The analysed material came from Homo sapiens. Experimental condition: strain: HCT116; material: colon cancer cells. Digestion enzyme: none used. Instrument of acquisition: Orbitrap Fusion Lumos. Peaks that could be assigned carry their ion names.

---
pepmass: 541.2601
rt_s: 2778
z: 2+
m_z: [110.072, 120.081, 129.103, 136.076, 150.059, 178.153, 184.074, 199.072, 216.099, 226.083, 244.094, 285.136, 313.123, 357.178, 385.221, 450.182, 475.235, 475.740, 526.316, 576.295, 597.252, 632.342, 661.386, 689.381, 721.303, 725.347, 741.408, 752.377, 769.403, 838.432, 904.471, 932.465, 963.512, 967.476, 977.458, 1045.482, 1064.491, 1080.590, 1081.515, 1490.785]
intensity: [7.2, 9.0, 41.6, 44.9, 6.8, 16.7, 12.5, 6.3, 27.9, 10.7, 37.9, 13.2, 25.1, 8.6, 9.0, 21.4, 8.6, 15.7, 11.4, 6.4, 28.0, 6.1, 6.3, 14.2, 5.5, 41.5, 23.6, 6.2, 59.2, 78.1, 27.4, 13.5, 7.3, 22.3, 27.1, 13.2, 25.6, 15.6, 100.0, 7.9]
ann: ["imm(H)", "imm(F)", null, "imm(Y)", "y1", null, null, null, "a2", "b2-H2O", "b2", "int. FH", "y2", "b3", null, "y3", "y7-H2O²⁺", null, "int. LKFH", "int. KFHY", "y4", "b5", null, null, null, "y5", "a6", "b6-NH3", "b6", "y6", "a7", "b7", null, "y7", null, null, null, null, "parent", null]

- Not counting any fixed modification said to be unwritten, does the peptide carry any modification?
  No, none to report.

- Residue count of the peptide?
  8 residues long.

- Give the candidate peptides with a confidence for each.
  NELKFHYM
Certainty: high

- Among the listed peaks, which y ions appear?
  y1, y2, y3, y4, y5, y6 and y7.

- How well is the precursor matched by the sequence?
  The computed m/z is 541.2604; the error is therefore -0.6 ppm.

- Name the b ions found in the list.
  b2, b3, b5, b6 and b7.

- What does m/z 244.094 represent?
  The peak at m/z 244.094 comes from b2, that is, the first 2 residues (NE), charge 1+.